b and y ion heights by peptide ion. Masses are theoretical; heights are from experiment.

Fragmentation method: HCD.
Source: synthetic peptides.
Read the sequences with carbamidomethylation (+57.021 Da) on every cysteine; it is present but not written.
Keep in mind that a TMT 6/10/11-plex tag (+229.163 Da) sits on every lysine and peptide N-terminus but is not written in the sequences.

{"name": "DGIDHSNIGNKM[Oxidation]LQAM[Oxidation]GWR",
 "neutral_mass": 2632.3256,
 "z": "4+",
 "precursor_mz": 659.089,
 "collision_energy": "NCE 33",
 "peak_mz": [175.119, 345.197, 384.198, 418.220, 427.714, 484.735, 515.303, 518.269, 537.295, 541.277, 569.788, 586.307, 624.001, 630.330, 636.292, 666.688, 668.675, 690.367, 748.389, 764.351, 767.389, 776.900, 833.442, 877.435, 890.463, 933.979],
 "h": [11, 5, 68, 5, 58, 74, 5, 5, 11, 32, 11, 16, 11, 100, 11, 11, 11, 5, 5, 11, 11, 47, 16, 5, 21, 16],
 "ion": ["y1", "b1", "b5²⁺", "y3", "b6²⁺", "b7²⁺", "b3", "y11³⁺", "b11³⁺", "b8²⁺", "b9²⁺", "b12³⁺", "b13³⁺", "b4", "y5", "b14³⁺", "y15³⁺", "b15³⁺", "y10²⁺", "y6", "b5", "y11²⁺", "y12²⁺", "y7", "y13²⁺", "y14²⁺"]}

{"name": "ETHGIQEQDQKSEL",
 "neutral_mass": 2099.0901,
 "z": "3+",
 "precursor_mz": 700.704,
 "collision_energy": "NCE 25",
 "peak_mz": [299.163, 327.674, 348.177, 359.213, 384.216, 448.245, 460.260, 512.767, 538.793, 576.796, 597.319, 603.314, 634.309, 654.341, 667.344, 698.339, 705.434, 752.396, 767.425, 833.493, 871.450, 876.968, 895.484, 948.520, 1024.526, 1076.578, 1152.585, 1205.621, 1333.680],
 "h": [10, 37, 3, 3, 37, 100, 3, 97, 10, 87, 33, 7, 87, 17, 27, 37, 30, 10, 47, 40, 3, 7, 13, 60, 10, 37, 3, 37, 13],
 "ion": ["b3²⁺", "b4²⁺", "y3", "b1", "b5²⁺", "b6²⁺", "b2", "b7²⁺", "y7²⁺", "b8²⁺", "b3", "y8²⁺", "b9²⁺", "b4", "y9²⁺", "b10²⁺", "y4", "y11²⁺", "b5", "y5", "y13²⁺", "b11²⁺", "b6", "y6", "b7", "y7", "b8", "y8", "y9"]}

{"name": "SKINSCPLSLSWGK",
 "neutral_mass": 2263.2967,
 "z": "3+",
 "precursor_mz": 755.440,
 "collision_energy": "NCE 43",
 "peak_mz": [317.202, 337.734, 376.276, 394.276, 433.297, 451.297, 494.813, 574.829, 619.377, 623.355, 674.460, 679.897, 706.409, 723.413, 787.544, 819.493, 901.587, 906.525, 988.619, 1019.609, 1116.661, 1148.650],
 "h": [11, 14, 48, 10, 100, 40, 32, 84, 41, 9, 15, 17, 49, 9, 6, 12, 12, 20, 7, 2, 5, 6],
 "ion": ["b1", "b2²⁺", "y1", "b3²⁺", "y2", "b4²⁺", "b5²⁺", "b6²⁺", "y3", "b7²⁺", "b2", "b8²⁺", "y4", "b9²⁺", "b3", "y5", "b4", "y6", "b5", "y7", "y8", "b6"]}

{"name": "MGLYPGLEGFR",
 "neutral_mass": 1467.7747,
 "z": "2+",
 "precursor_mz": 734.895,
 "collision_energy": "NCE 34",
 "peak_mz": [175.119, 322.187, 361.211, 379.209, 388.208, 418.232, 508.251, 531.316, 621.336, 678.357, 694.380, 775.410, 791.432, 848.454, 938.473, 961.538, 1051.557, 1090.580, 1108.579, 1147.602, 1294.670],
 "h": [53, 3, 55, 86, 2, 35, 5, 74, 2, 6, 100, 59, 2, 20, 21, 11, 7, 18, 33, 9, 5],
 "ion": ["y1", "y2", "b1", "y3", "y7²⁺", "b2", "y4", "b3", "y5", "y6", "b4", "y7", "b5", "b6", "y8", "b7", "y9", "b8", "y10", "b9", "b10"]}